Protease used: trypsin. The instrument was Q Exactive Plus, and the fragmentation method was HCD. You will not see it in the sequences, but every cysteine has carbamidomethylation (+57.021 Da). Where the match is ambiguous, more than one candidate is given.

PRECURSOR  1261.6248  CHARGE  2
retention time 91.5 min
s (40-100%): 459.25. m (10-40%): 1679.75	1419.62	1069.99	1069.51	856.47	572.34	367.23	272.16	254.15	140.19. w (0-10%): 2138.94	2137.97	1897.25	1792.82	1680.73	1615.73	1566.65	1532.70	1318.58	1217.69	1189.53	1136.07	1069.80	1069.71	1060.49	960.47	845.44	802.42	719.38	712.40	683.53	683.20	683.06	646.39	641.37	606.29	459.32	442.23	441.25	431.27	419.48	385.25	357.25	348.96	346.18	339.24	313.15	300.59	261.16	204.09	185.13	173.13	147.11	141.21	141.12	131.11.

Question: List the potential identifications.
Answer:
#1 IASIPTFLM(ox)LTENDDSADIPTNK [almost certain]

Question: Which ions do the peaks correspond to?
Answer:
* 147.11 = y1
* 185.13 = b2
* 254.15 = b3-H2O
* 261.16 = y2
* 272.16 = b3
* 346.18 = internal PTF
* 357.25 = a4
* 367.23 = b4-H2O
* 385.25 = b4
* 441.25 = y4-H2O
* 442.23 = y4-NH3
* 459.25 = y4
* 572.34 = y5
* 606.29 = internal PTFLM(ox)
* 712.40 = b7-H2O
* 719.38 = internal PTFLM(ox)L
* 845.44 = y8
* 960.47 = y9
* 1060.49 = y19-H2O^2+
* 1069.51 = y19^2+
* 1189.53 = y11
* 1318.58 = y12
* 1419.62 = y13
* 1532.70 = y14
* 1679.75 = y15
* 1792.82 = y16
* 2137.97 = y19

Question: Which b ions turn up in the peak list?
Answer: b2, b3 and b4.

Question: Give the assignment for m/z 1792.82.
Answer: The peak at m/z 1792.82 is the ion y16, which here means the last 16 residues (LMLTENDDSADIPTNK), charge 1+.

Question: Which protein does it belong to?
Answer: Serine aminopeptidase S33 domain-containing protein (AXG93_3137s1070, A0A176W3S4), residues 408 to 430.

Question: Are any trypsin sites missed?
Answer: None.